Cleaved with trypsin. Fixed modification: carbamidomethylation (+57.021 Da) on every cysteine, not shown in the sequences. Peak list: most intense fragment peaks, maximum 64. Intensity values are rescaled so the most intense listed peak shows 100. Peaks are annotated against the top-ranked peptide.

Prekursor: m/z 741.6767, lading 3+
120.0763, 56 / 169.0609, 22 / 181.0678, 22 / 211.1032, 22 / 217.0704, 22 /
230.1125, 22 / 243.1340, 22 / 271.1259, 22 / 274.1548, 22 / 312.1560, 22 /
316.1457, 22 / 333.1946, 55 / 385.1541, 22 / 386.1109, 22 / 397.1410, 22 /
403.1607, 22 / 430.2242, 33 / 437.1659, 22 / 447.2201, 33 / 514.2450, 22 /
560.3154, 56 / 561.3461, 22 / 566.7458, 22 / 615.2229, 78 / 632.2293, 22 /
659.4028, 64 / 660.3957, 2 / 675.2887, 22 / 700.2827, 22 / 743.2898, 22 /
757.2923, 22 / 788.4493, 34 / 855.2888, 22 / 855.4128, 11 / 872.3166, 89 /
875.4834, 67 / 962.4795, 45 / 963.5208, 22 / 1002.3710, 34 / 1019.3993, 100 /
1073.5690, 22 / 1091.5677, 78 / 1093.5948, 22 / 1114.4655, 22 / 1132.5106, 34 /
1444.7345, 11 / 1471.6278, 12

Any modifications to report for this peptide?
None to report.

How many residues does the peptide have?
Length: 18 residues.

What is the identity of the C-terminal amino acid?
The residue is lysine (K).

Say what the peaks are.
1019.40 b8, 872.32 b7, 1091.57 y9, 615.22 b5, 875.48 y7, 659.40 y5, 560.32 y4, 333.19 y2, 962.48 y8, 1132.51 b9, 788.45 y6, 1002.37 b8-NH3, 430.22 y3-NH3, 447.22 y3, 243.13 int LE, 437.17 b4-H2O, 743.29 b6, 757.29 int PQNCQE, 855.29 b7-NH3, 1073.57 y9-H2O, 1114.47 b9-H2O, 660.40 y5 M+1

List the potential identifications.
{"DPQNCQEFLESSEVINWK": "confident"}

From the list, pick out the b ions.
b5, b6, b7, b8 and b9.

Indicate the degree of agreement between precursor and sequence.
Against the calculated m/z of 741.6723, the error is +6.0 ppm.